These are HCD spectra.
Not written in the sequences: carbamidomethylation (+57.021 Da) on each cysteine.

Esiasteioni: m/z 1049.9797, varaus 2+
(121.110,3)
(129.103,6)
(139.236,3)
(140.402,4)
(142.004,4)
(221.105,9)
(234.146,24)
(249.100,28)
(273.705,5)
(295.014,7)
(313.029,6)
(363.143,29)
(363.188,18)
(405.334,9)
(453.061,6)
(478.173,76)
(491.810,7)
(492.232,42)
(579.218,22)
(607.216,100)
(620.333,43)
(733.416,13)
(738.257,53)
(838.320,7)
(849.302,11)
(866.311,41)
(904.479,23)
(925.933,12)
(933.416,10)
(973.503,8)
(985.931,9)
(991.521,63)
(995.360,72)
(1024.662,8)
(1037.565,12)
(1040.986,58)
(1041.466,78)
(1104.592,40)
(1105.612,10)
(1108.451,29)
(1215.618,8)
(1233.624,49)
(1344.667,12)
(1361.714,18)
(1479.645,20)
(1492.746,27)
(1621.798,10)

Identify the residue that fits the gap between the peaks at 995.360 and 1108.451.
Gap: 113.091 | Match: leucine or isoleucine (L/I) | Residue mass: 113.084

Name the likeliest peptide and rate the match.
1. [Gln->pyro-Glu]-QHNDEMQELSGNIKEESK, 99%

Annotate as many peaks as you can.
234.146 y_2; 363.188 y_3; 492.232 y_4; 620.333 y_5; 733.416 y_6; 904.479 y_8; 991.521 y_9; 1104.592 y_10; 1233.624 y_11; 1361.714 y_12; 1492.746 y_13; 1621.798 y_14; 925.933 y_16^2; 249.100 b_2; 363.143 b_3; 478.173 b_4; 607.216 b_5; 738.257 b_6; 866.311 b_7; 995.360 b_8; 1108.451 b_9; 1479.645 b_13; 933.416 b_16^2; 129.103 y_1-H2O; 973.503 y_9-H2O; 1215.618 y_11-H2O; 1344.667 y_12-NH3; 985.931 y_17-NH3^2; 849.302 b_7-NH3; 221.105 a_2; 579.218 a_5; 838.320 a_7; 1040.986 precursor-H2O^2; 1041.466 precursor-NH3^2

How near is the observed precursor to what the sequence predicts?
Using the theoretical m/z of 1049.9709, one obtains an error of +8.4 ppm.

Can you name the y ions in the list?
y2, y3, y4, y5, y6, y8, y9, y10, y11, y12, y13, y14 and y16.